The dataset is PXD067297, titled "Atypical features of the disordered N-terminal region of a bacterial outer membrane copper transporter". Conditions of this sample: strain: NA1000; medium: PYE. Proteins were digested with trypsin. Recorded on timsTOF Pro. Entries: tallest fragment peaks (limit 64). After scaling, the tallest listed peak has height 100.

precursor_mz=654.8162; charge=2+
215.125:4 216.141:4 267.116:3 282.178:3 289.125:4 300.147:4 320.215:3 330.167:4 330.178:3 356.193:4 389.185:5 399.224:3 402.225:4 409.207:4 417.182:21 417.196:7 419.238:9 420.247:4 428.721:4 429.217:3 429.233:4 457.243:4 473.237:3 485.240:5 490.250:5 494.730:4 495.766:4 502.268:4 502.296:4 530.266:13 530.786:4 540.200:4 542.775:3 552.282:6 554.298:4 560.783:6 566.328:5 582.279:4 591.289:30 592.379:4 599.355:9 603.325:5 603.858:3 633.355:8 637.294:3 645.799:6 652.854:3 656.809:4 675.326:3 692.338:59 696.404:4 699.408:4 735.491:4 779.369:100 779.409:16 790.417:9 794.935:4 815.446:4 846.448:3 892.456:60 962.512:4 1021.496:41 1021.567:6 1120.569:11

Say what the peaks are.
y3 at 419.238; y5 at 591.289; y6 at 692.338; y7 at 779.369; y8 at 892.456; y9 at 1021.496; y10 at 1120.569; y10 2+ at 560.783; b4 at 417.182; b5 at 530.266; y6-NH3 at 675.326; y10-NH3 2+ at 552.282; a4 at 389.185; a5 at 502.268; int Q(+0.98)LS at 330.167; int VQ(+0.98)LS at 429.233

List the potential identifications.
GMVQ(+0.98)LSTGDMLR
Match confidence: confident, 99%